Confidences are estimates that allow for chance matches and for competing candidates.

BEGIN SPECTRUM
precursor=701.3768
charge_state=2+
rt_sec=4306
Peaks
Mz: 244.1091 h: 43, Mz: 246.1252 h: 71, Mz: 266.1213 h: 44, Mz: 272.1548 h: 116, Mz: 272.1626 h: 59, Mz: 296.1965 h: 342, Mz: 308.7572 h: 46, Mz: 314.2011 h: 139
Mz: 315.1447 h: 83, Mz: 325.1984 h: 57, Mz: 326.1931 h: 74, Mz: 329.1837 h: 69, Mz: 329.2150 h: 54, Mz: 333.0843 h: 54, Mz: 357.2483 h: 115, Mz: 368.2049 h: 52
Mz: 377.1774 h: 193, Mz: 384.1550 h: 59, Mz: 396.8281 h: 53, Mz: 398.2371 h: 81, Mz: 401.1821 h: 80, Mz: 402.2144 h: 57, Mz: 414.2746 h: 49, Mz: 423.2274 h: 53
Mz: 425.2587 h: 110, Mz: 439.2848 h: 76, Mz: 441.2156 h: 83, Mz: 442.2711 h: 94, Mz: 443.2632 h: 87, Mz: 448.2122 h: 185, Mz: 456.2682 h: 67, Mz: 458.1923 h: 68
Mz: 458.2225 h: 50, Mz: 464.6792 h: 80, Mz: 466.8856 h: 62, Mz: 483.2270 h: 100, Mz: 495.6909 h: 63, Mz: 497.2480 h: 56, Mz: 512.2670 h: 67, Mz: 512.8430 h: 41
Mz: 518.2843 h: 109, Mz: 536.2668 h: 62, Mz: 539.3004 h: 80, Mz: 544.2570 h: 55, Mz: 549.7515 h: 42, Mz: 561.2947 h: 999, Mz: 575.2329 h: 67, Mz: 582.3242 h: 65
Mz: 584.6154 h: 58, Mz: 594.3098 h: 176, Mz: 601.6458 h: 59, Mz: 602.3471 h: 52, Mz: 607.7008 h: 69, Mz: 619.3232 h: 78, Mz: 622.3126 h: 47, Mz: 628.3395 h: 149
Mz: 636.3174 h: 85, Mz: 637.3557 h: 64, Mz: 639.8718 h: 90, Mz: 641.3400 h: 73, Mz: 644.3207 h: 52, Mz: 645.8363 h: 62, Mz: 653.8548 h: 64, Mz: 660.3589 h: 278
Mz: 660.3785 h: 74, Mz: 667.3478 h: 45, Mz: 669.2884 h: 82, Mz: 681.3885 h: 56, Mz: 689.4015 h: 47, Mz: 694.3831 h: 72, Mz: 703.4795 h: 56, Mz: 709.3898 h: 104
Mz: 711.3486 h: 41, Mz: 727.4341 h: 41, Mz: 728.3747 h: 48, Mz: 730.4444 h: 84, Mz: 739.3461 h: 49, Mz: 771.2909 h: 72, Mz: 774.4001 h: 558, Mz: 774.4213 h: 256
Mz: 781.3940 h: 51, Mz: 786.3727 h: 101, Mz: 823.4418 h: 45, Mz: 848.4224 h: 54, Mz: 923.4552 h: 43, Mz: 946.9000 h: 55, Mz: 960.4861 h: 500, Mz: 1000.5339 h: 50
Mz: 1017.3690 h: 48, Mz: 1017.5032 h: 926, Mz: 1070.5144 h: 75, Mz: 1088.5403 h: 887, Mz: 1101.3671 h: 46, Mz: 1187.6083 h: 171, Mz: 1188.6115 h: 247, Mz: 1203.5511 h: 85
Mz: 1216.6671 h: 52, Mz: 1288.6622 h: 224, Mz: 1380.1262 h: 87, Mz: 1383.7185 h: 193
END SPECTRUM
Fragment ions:
y3 377.1774
y4 448.2122
y5 561.2947
y6 660.3589
y7 774.4001
y8 960.4861
y9 1017.5032
y10 1088.5403
y11 1187.6083
y11++ 594.3098
y12 1288.6622
b3 314.2011
b5 442.2711
b6 628.3395
y10-H2O 1070.5144
y10-NH3++ 536.2668
y12-NH3++ 636.3174
b3-H2O 296.1965
b8-H2O 823.4418
internal AGW 315.1447
internal NVLA 398.2371
y11 isotope 1188.6115
First choice: ITVAGWNVLADSR
Certainty: 0.99
Modifications: none
Chemical formula: C62H100N18O19
Precursor error: -1.5 ppm
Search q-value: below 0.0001
From protein: Inactive serine protease PAMR1 (PAMR1, Q5E9P5)
Residues: 596-608
Measured neutral mass: 1400.739 Da
Order taken from the database: D11-R13

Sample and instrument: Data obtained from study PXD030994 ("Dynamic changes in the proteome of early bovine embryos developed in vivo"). Derived from Bos taurus. The peptides come from proteins digested with trypsin. Run on timsTOF Pro.